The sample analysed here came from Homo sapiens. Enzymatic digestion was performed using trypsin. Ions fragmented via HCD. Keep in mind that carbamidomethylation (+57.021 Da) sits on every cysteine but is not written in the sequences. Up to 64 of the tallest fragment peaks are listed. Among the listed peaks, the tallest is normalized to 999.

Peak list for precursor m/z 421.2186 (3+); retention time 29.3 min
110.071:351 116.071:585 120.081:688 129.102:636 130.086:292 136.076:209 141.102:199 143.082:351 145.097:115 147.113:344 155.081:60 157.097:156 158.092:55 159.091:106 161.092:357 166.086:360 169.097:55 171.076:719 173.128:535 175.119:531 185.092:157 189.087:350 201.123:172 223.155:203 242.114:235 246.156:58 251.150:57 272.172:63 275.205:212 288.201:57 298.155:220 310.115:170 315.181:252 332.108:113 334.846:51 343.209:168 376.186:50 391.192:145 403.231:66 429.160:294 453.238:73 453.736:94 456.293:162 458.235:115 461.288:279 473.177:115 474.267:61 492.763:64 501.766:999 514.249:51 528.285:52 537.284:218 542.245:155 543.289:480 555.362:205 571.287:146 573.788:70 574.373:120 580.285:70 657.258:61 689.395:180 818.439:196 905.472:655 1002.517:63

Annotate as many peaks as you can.
501.766 y8++
171.076 b2-H2O+
905.472 y7+
129.102 y1-H2O+
543.289 internal DIWK
161.092 a2+
189.087 b2+
147.113 y1+
429.160 internal PSED
130.086 y1-NH3+
461.288 y3+
242.114 b3-H2O+
537.284 y9++
275.205 y2+
818.439 y6+
689.395 y5+
542.245 internal PSEDI
574.373 y4+
332.108 internal SED
159.091 immonium W
453.238 y7++
492.763 y8-H2O++
1002.517 y8+
528.285 y9-H2O++
334.846 y8+++

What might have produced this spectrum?
STAPSEDIWKK
Certainty: very strong, 99%
Also possible: none found